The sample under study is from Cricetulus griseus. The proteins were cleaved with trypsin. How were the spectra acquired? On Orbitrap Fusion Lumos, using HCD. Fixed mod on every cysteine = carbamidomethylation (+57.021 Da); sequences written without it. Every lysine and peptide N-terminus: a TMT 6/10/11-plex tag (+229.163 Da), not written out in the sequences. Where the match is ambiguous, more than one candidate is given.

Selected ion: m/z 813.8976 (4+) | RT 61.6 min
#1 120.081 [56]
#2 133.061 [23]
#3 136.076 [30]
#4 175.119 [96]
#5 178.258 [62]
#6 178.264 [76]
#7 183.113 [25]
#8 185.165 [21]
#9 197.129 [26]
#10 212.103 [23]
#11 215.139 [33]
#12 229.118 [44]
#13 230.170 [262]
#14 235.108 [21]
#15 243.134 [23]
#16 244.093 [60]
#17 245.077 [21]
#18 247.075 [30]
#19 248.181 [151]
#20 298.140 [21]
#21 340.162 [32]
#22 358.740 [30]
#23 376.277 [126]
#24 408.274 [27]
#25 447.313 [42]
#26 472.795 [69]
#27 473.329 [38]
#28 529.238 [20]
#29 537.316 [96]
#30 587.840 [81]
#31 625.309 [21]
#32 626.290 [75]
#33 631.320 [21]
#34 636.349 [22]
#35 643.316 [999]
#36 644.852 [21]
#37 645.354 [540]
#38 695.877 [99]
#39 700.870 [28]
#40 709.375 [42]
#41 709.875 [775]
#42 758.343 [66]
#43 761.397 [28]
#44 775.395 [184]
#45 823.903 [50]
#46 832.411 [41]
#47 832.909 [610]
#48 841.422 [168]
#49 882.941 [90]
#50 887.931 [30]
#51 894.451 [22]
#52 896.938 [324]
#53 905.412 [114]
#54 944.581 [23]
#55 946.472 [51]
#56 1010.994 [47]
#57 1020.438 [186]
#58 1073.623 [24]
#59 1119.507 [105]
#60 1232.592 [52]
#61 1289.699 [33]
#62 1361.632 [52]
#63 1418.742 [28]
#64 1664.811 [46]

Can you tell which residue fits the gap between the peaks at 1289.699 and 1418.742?
Subtraction gives 129.043, which matches the residue mass of glutamate (E) (129.043).

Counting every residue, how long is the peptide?
23 residues long.

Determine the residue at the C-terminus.
Arginine (R)

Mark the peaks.
175.119 (y1 +R), 643.316 (y5), 758.343 (y6 +D), 905.412 (y7 +F), 1020.438 (y8 +D), 1119.507 (y9 +V), 1232.592 (y10 +L), 1361.632 (y11 +E), 358.740 (b2 2+ +KE), 408.274 (b3 2+ +V), 944.581 (b4 +E), 472.795 (b4 2+), 1073.623 (b5 +E), 537.316 (b5 2+), 587.840 (b6 2+ +T), 1289.699 (b7 +D), 645.354 (b7 2+), 1418.742 (b8 +E), 709.875 (b8 2+), 775.395 (b9 2+ +M), 1664.811 (b10 +D), 832.909 (b10 2+), 896.938 (b11 2+ +Q), 946.472 (b12 2+ +V), 1010.994 (b13 2+ +E), 529.238 (y4-NH3), 625.309 (y5-H2O), 626.290 (y5-NH3), 636.349 (b7-H2O 2+), 700.870 (b8-H2O 2+), 823.903 (b10-H2O 2+), 887.931 (b11-H2O 2+), 212.103 (internal-PN), 215.139 (internal-EL-CO), 229.118 (internal-EV), 243.134 (internal-EL), 244.093 (internal-DQ), 245.077 (internal-DE), 247.075 (internal-MD), 340.162 (internal-PNQ), 120.081 (immonium F), 230.170 (whole tag)

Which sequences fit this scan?
1) KEVEETDEMDQVELVDFDPNQER (confidence 0.99)

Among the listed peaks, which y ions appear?
y1, y5, y6, y7, y8, y9, y10 and y11.

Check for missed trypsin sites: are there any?
Total missed: 1 (after K1).

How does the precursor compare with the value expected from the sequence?
From the calculated m/z, 813.8959, an error of +2.1 ppm follows.

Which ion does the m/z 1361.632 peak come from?
m/z 1361.632 is identified as y11, representing the last 11 residues (ELVDFDPNQER), charge 1+.